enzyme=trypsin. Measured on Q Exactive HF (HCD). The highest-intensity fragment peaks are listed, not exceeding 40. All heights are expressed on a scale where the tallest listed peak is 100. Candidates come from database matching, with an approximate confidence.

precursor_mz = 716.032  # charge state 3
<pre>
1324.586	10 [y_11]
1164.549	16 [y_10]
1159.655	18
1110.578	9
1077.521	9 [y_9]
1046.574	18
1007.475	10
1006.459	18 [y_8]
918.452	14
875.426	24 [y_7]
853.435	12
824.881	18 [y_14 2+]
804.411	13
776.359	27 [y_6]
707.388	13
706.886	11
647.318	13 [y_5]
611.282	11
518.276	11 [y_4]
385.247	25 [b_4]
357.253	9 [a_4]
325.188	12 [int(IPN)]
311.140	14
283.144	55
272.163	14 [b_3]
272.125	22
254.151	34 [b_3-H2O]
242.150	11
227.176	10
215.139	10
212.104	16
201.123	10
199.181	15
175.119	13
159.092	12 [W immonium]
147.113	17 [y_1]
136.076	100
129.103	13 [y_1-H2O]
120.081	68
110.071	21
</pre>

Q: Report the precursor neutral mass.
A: From (m/z − 1.00728) × 3 we get 2145.074 Da.

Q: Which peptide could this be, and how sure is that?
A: {"GTIIIPNLC(+57.02)SAMVEEGQWK": "90%"}

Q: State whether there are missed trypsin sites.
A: The peptide contains none.

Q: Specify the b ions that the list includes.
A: b3 and b4.

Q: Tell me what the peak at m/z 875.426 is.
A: For m/z 875.426, the assignment is y_7: the last 7 residues (VEEGQWK), charge 1+.